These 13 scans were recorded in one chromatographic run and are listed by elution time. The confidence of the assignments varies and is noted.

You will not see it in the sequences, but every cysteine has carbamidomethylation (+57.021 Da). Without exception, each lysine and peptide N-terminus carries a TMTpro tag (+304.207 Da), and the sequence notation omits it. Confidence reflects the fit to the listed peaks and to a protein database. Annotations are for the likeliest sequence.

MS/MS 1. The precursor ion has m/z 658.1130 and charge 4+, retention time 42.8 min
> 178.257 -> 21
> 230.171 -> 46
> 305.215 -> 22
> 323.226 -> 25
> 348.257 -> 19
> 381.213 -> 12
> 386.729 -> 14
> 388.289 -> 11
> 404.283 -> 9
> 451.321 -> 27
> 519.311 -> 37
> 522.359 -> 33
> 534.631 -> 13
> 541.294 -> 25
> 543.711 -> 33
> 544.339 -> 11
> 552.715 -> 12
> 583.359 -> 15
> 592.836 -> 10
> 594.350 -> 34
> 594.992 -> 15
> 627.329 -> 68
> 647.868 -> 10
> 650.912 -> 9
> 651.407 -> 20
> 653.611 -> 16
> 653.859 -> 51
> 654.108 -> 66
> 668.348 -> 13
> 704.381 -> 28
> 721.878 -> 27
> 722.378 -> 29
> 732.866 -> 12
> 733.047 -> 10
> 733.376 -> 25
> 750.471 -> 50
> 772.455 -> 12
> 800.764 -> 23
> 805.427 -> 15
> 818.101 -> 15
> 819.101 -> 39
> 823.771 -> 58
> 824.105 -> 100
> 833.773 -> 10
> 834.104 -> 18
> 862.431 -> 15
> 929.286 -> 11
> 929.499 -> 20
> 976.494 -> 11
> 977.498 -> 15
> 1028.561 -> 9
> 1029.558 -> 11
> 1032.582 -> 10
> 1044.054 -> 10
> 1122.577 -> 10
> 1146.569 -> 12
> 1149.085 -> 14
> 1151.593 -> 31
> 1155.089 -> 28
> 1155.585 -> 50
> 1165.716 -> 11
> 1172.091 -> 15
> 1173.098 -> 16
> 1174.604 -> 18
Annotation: b10+++ (627.329), p-NH3++++ 13C (654.108), p-NH3++++ (653.859), y4 (750.471), b2 (519.311), y2 (522.359), y12+++ (704.381), y1 (451.321), whole tag (305.215), y3 (651.407), p-H2O++++ (653.611), b5++ (583.359), b8+++ (534.631), y8++ (668.348), y9++ (732.866), b5 (1165.716), y6 13C (1029.558), y7++ (592.836), y6 (1028.561), b1 (404.283)
Top candidate: VDKVDEERYDVEAK with a sodium ion in place of a proton (+21.982 Da); the site is not settled - 90%
Protein: Troponin I, cardiac muscle (Tnni3, P48787) | Precursor neutral mass: 2628.423 Da

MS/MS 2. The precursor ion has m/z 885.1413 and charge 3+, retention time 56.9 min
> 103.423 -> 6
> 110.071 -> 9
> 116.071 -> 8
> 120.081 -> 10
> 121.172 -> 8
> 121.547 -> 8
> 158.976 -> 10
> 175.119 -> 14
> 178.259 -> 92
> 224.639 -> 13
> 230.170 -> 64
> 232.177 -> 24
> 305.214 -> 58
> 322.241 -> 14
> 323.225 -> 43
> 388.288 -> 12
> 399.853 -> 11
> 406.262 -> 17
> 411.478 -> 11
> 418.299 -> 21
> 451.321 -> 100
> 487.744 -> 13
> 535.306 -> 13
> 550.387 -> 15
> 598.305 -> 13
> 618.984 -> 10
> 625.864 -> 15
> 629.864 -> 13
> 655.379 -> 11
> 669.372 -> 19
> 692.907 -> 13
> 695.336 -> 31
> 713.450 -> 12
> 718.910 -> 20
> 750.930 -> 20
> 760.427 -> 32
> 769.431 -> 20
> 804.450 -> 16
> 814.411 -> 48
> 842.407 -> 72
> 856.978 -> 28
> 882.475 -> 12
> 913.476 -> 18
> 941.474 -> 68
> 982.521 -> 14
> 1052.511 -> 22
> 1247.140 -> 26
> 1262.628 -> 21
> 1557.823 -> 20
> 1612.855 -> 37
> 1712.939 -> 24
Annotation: y1 (451.321), b4 (842.407), b5 (941.474), whole tag (305.214), a4 (814.411), b3 (695.336), y9++ (856.978), y9 (1712.939), b12++ (1052.511), y7++ (750.930), a5 (913.476), b1 (406.262), y2 (550.387), b2 (535.306), y3 (713.450), imm. F (120.081)
Top candidate: TECFVPDD[Dehydrated]KEEYVK - 45%; TECFVPDDKE[Dehydrated]EYVK - 20%; TECFVPDDKEE[Dehydrated]YVK - 20%; anything else - 15%
Protein: Myosin-6 (Myh6, Q02566) | Precursor neutral mass: 2652.402 Da

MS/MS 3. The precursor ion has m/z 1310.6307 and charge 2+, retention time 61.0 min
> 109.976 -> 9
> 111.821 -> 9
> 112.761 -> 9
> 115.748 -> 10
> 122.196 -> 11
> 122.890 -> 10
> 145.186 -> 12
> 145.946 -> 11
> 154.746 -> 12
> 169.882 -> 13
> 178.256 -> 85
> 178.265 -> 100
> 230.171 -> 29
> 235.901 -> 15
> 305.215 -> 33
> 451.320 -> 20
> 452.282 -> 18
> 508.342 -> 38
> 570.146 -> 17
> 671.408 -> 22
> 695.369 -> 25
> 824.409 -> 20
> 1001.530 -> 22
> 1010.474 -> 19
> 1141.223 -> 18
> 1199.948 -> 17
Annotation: y2 (508.342), whole tag (305.215), b3 (695.369), y3 (671.408), y6 (1001.530), y1 (451.320), b4 (824.409), b6 (1010.474), b1 (452.282)
Top candidate: FQDEGEYTCLASNEYGK at M+1 - 98%
Cleavages seen: 8 of 16 | Protein: Titin (Ttn, A2ASS6) | Precursor neutral mass: 2619.247 Da (M+1 peak)

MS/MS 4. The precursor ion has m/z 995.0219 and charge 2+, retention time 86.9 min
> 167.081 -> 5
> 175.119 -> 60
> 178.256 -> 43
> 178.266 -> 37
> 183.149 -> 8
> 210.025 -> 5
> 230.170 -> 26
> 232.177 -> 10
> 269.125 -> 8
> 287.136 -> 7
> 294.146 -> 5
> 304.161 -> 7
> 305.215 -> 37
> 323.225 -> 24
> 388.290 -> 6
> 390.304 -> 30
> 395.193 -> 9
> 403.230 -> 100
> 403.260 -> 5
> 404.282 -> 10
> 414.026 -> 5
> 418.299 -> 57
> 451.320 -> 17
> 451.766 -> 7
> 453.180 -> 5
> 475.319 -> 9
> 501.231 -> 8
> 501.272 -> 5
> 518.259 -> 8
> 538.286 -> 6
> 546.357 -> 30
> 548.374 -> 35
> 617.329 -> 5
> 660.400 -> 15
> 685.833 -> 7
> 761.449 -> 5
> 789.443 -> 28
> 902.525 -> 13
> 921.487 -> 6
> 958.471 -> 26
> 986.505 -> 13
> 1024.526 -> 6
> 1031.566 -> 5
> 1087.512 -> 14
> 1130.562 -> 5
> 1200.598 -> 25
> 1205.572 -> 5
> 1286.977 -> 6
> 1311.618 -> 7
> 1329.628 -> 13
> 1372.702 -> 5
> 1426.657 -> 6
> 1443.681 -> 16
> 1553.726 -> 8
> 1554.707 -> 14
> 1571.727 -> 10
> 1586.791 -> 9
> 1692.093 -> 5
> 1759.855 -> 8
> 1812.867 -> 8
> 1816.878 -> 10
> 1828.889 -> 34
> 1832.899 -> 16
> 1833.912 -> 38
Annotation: y3 (403.230), y1 (175.119), b1 (418.299), whole tag (305.215), a1 (390.304), b2 (546.357), b4 (789.443), y8 (958.471), y10 (1200.598), y12 (1443.681), b3 (660.400), y13-NH3 (1554.707), y9 (1087.512), y11 (1329.628), p-NH3++ (986.505), b5 (902.525), y13 (1571.727), b11 (1586.791), y4-NH3 (501.231), y4 (518.259), y13-H2O (1553.726), y2 (304.161), y2-NH3 (287.136), y11-H2O (1311.618), y12-NH3 (1426.657), b6 (1031.566), b9 (1372.702), a4 (761.449), y5 (617.329)
Top candidate: LQNEIED[Dehydrated]LMVDVER - 85%; anything else - 15%
Cleavages seen: 11 of 13 | Precursor neutral mass: 1988.029 Da

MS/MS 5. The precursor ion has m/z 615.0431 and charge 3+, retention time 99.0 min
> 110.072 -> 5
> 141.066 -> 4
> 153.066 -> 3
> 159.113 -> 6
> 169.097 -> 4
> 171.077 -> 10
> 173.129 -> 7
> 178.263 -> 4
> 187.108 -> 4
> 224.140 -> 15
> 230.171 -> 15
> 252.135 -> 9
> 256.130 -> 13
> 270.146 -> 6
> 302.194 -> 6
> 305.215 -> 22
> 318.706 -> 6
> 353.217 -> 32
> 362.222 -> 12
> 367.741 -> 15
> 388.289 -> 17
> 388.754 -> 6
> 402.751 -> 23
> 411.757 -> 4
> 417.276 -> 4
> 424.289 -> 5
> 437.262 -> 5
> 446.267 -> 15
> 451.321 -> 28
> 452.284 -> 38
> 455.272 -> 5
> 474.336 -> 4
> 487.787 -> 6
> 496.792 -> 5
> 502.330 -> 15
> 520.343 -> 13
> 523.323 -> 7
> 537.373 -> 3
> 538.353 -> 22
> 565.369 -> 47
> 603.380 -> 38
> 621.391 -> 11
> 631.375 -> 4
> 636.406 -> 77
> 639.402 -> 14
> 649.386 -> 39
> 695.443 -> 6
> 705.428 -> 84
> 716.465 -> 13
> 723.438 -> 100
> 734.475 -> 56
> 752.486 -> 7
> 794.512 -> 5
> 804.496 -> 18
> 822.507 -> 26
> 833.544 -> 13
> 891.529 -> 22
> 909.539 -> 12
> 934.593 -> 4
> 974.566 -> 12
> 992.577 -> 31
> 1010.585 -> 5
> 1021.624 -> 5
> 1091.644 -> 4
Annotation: -
Top candidate: not identified
Precursor neutral mass: 1842.107 Da

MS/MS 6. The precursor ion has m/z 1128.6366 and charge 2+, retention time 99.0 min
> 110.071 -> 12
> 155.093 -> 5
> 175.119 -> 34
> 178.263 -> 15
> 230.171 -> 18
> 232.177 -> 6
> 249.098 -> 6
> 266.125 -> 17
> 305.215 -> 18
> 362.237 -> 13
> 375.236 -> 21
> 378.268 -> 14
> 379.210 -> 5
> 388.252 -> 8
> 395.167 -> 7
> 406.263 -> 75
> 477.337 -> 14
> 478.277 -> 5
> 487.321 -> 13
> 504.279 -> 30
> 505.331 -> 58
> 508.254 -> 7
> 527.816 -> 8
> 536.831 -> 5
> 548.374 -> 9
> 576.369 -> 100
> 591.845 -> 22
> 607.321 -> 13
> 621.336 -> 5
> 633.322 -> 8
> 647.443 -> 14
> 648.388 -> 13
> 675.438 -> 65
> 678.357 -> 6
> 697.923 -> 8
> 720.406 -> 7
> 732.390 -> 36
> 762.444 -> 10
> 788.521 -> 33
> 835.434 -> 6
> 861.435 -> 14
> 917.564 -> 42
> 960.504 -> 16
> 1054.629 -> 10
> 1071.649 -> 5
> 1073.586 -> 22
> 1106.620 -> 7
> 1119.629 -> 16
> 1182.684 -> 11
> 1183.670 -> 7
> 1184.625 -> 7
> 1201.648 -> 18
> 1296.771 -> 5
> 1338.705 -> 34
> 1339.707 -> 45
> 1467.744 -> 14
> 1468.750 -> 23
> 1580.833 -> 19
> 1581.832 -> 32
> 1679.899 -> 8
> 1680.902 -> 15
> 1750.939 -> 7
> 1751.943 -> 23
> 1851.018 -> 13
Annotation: b3 (576.369), b1 (406.263), b4 (675.438), b2 (505.331), y11 13C (1339.707), b6 (917.564), y6 (732.390), y1 (175.119), y11 (1338.705), b5 (788.521), y13 13C (1581.832), y4 (504.279), y15 13C (1751.943), y12 13C (1468.750), b8++ (591.845), y9 (1073.586), y3 (375.236), y13 (1580.833), whole tag (305.215), y10 (1201.648), internal HQ (266.125), y8 (960.504), p-NH3++ (1119.629), y14 13C (1680.902), y7 (861.435), a2 (477.337), a1 (378.268), y12 (1467.744), a4 (647.443), b2-H2O (487.321), b9++ (648.388), imm. H (110.071), b8 (1182.684), b7 (1054.629), b11++ (762.444), a3 (548.374), y5 (633.322), y14 (1679.899), b10++ (697.923), internal EHQ (395.167), y15 (1750.939), y10-NH3 (1184.625), internal LEHQ (508.254), internal HQLV (478.277), internal HQL (379.210)
Top candidate: TVAVLEHQLVEVEETVR at M+1 - 99%
Cleavages seen: 15 of 16 | Protein: Tripartite motif-containing protein 72 (Trim72, Q1XH17) | Precursor neutral mass: 2255.259 Da (M+1 peak)

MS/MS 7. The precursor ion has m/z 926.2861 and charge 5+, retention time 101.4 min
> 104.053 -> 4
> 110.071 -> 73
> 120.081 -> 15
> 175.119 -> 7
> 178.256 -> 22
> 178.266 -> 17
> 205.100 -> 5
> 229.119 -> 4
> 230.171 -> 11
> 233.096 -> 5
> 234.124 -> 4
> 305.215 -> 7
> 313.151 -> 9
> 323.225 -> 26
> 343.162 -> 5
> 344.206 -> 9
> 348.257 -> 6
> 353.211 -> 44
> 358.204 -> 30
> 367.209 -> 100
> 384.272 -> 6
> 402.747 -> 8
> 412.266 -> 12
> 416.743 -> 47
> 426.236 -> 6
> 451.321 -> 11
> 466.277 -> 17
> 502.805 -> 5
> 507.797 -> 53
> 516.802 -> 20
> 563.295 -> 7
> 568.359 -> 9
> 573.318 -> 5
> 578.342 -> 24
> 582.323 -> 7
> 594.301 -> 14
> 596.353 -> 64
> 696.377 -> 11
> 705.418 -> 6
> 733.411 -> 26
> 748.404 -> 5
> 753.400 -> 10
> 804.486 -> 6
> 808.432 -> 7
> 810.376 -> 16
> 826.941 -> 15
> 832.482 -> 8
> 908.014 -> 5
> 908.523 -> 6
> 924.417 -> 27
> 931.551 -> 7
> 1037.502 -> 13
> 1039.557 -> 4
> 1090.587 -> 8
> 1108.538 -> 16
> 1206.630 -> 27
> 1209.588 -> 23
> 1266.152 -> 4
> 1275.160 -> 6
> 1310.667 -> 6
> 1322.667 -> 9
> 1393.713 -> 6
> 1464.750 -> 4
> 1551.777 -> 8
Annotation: imm. H (110.071), y8 (924.417), y11 (1209.588), y7 (810.376), y10 (1108.538), imm. F (120.081), y5 (594.301), y9 (1037.502), y12 (1322.667), internal PTN (313.151), y15 (1551.777), y1 (175.119), internal PTNLH (563.295), whole tag (305.215), internal PTNL (426.236), y13 (1393.713), internal LDN (343.162), y14 (1464.750), imm. M (104.053)
Top candidate: RAALPSHVVTMLDNFPTNLHPMSQLSAAITALNSESNFAR at M+1 - 80%; anything else - 20%
Precursor neutral mass: 4626.394 Da (M+1 peak)

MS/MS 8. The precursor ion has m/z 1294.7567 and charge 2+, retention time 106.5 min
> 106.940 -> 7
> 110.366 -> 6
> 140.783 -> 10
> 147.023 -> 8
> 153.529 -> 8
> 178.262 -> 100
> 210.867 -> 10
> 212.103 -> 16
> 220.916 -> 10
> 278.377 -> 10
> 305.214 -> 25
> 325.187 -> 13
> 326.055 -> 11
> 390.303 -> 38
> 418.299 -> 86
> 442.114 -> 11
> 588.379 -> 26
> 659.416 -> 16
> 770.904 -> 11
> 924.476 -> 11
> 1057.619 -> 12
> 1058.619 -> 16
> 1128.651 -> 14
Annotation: b1 (418.299), a1 (390.303), y2 (588.379), whole tag (305.214), y7 13C (1058.619), internal PN (212.103), y3 (659.416), y8 (1128.651), internal PNI (325.187), y7 (1057.619)
Top candidate: IPNIYAIGDVVAGPMLAHK at M+1 - 90%
Cleavages seen: 5 of 18 | Protein: Dihydrolipoyl dehydrogenase, mitochondrial (Dld, O08749) | Precursor neutral mass: 2587.499 Da (M+1 peak)

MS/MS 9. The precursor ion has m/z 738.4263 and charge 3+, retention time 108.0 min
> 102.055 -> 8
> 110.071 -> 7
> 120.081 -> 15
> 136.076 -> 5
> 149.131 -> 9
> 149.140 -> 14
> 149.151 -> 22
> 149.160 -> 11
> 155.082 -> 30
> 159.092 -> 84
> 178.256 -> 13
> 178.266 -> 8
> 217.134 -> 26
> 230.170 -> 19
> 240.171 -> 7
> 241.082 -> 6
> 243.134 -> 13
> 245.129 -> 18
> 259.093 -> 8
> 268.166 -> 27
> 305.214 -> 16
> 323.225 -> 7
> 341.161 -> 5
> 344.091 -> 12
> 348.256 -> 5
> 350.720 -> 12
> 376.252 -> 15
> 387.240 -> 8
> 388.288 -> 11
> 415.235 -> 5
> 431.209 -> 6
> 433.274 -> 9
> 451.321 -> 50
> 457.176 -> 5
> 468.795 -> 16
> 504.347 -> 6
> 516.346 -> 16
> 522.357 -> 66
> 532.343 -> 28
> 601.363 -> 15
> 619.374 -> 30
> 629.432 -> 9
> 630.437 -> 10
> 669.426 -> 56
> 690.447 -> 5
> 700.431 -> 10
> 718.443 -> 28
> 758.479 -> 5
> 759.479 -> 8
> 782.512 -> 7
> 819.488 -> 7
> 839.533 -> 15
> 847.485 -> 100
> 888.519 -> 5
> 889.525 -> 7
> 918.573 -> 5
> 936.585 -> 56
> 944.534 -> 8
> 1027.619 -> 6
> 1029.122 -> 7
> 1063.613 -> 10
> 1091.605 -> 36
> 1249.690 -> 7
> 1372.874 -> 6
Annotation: b6 (847.485), imm. W (159.092), y2 (522.357), y6 (936.585), y3 (669.426), y1 (451.321), b8 (1091.605), internal PG (155.082), b4 (619.374), b3 (532.343), b5 (718.443), internal PGL (268.166), internal PF-CO (217.134), internal PF (245.129), whole tag (305.214), y6++ (468.795), y5 (839.533), b1 (376.252), b4-H2O (601.363), imm. F (120.081), a8 (1063.613), b5-H2O (700.431), b2 (433.274), b7 (944.534), imm. E (102.055), a6 (819.488), y4 (782.512), a3 (504.347), internal PFW (431.209), a1 (348.256), internal PGLF (415.235), a5 (690.447), internal WPG (341.161)
Top candidate: AGVSVEPFWPGLFAK - 99%
Cleavages seen: 14 of 14 | Protein: Large ribosomal subunit protein P1 (Rplp1, P47955) | Precursor neutral mass: 2212.257 Da | Specificity: one end was not made by the enzyme

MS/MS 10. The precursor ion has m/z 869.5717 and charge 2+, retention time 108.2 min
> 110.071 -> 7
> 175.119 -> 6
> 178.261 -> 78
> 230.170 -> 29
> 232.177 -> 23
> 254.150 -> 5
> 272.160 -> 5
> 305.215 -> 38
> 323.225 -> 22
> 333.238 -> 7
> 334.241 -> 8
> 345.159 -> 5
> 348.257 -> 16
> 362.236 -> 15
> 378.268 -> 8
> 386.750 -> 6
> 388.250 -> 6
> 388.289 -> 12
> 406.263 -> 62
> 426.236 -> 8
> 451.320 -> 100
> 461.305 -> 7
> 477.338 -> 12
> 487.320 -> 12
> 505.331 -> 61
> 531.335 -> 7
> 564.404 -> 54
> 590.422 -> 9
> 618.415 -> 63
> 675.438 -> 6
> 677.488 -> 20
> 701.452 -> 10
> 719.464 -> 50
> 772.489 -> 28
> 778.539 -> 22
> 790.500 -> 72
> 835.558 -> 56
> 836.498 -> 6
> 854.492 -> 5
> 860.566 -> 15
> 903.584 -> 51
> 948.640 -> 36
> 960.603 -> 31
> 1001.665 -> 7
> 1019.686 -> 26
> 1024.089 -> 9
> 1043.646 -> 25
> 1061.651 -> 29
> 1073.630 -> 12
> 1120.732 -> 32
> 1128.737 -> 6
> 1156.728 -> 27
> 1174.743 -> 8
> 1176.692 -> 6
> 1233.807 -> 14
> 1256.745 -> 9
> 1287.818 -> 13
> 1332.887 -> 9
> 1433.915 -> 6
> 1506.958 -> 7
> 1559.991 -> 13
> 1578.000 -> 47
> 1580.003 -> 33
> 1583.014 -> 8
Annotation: y1 (451.320), b5 (790.500), b3 (618.415), b1 (406.263), b2 (505.331), y5 (835.558), y2 (564.404), b6 (903.584), b4 (719.464), whole tag (305.215), y6 (948.640), y8 (1120.732), b7 (960.603), b8 (1061.651), b5-H2O (772.489), b9-H2O (1156.728), y7 (1019.686), b8-H2O (1043.646), y4 (778.539), y3 (677.488), p-H2O++ (860.566), y9 (1233.807), b10 (1287.818), b2-H2O (487.320), a2 (477.338), b4-H2O (701.452), y10 (1332.887), a3 (590.422), b9 (1174.743), a1 (378.268), y7-H2O (1001.665), internal LGT-H2O (254.150), internal LGT (272.160)
Top candidate: TVLTALGTILK - 99%
Cleavages seen: 10 of 10 | Protein: Myoglobin (Mb, P04247) | Precursor neutral mass: 1737.129 Da | Specificity: one end was not made by the enzyme

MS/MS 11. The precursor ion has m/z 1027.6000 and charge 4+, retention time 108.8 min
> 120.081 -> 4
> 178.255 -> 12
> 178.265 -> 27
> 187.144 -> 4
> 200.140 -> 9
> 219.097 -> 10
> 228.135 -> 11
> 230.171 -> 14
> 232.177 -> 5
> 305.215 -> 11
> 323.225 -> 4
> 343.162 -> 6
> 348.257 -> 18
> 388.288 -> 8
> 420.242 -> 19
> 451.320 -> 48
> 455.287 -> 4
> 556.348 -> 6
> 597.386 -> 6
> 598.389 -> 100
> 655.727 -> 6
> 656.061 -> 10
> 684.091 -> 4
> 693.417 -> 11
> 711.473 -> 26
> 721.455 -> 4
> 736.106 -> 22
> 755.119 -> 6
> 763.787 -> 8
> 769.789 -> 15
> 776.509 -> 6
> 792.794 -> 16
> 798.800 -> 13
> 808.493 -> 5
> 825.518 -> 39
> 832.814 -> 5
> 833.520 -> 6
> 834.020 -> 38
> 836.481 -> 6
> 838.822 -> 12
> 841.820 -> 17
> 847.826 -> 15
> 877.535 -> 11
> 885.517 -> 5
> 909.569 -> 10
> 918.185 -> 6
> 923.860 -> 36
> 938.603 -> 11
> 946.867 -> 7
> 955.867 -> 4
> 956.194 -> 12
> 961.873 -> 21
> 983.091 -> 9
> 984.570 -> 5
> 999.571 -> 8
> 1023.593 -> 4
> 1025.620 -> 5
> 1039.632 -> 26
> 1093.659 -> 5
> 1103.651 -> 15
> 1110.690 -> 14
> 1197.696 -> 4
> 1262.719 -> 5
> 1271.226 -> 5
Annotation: y2 (598.389), y1 (451.320), y4 (825.518), b7++ (834.020), b17+++ (923.860), y3 (711.473), b12+++ (736.106), b18+++ (961.873), b1 (420.242), b13+++ (769.789), b15+++ (847.826), b12++ (1103.651), y7 (1110.690), b14+++ (798.800), b8++ (877.535), y5 (938.603), b11+++ (693.417), whole tag (305.215), internal NI (228.135), b10+++ 13C (656.061), b3 (909.569), internal NI-CO (200.140), b10++ (983.091), b19+++ (999.571), b6++ (776.509), b7+++ (556.348), b10+++ (655.727), internal LDN (343.162), y7-NH3 (1093.659), b16+++ (885.517), b15++ (1271.226), b15-NH3++ (1262.719), y4-NH3 (808.493), b14++ (1197.696), imm. F (120.081), b3++ (455.287)
Top candidate: DGKPLKDSPNIQTSFLDNIATLNIFK at M+1 - 95%
Cleavages seen: 20 of 25 | Protein: Titin (Ttn, A2ASS6) | Precursor neutral mass: 4106.371 Da (M+1 peak)

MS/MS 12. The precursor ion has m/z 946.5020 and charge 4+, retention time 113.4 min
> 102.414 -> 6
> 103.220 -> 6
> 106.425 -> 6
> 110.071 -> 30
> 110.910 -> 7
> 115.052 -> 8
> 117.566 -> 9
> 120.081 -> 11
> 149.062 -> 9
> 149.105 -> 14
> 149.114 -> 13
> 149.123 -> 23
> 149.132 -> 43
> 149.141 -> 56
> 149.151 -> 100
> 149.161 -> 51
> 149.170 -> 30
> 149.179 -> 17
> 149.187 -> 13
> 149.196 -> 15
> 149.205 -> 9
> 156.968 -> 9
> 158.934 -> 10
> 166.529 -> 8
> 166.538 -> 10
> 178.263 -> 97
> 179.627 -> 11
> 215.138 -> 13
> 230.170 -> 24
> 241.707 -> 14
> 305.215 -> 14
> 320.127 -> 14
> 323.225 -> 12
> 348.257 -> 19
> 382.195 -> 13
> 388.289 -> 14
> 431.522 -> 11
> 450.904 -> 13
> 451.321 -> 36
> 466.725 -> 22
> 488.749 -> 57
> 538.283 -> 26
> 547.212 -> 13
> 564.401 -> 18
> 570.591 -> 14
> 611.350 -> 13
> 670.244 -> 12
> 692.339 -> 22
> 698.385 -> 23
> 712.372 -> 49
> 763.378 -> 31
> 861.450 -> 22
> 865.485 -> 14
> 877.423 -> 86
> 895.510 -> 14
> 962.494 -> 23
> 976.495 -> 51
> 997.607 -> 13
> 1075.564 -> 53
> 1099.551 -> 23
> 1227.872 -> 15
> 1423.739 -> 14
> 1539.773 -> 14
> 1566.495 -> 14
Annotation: b5 (877.423), b7 (1075.564), b6 (976.495), y9++ (712.372), y1 (451.321), b4 (763.378), imm. H (110.071), y3 (698.385), y6 (1099.551), y5 (962.494), b3 (692.339), y4 (861.450), whole tag (305.215), y9 (1423.739), y2 (611.350)
Top candidate: EEEANVVLTGTVEEILNVDPVQHTYSCK at M+1 - 85%; EEEANVVLTGTVEEILN[Deamidated]VDPVQHTYSCK - 5%
Cleavages seen: 12 of 27 | Protein: Agrin (Agrn, M0QWP1) | Precursor neutral mass: 3781.979 Da (M+1 peak)

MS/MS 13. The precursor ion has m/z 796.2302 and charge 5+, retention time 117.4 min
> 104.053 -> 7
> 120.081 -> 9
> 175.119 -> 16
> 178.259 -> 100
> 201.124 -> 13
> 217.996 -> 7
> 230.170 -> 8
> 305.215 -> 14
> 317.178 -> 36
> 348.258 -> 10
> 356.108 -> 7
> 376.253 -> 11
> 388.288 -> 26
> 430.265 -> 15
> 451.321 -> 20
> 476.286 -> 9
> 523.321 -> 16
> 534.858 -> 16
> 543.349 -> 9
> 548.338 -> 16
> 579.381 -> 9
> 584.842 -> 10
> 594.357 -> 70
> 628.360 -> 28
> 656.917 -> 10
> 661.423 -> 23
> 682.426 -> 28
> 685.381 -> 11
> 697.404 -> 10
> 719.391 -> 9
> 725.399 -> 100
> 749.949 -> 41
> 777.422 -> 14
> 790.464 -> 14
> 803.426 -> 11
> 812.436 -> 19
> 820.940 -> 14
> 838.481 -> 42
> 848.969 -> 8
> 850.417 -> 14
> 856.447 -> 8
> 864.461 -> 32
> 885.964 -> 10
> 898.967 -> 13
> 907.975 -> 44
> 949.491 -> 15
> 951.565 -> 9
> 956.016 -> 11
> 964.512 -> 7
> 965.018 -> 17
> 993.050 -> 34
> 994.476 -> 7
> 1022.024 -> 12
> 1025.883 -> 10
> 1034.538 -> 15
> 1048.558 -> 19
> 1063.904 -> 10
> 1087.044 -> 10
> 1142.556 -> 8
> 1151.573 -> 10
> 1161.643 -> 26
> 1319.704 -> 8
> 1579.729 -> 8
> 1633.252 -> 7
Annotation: b4 (725.399), b3 (594.357), b5 (838.481), b8++ (749.949), b12++ (993.050), y12++ (628.360), y6 (682.426), internal IDK (661.423), b2 (523.321), y1 (175.119), whole tag (305.215), internal DKLE (790.464), y13++ (685.381), b1 (376.253), a1 (348.258), y11++ (584.842), a4 (697.404), b6 (951.565), imm. F (120.081), imm. M (104.053)
Top candidate: AFAMIIDKLEEDISSSM[Oxidation]TNSTAASRPPVTLR at M+1 - 90%
Cleavages seen: 13 of 30 | Protein: Poly(rC)-binding protein 2 (Pcbp2, Q61990) | Precursor neutral mass: 3976.115 Da (M+1 peak)

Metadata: Derived from Mus musculus. Experimental condition: material: heart. Protein cleavage by trypsin. Instrument: Orbitrap Fusion Lumos; fragmentation: HCD.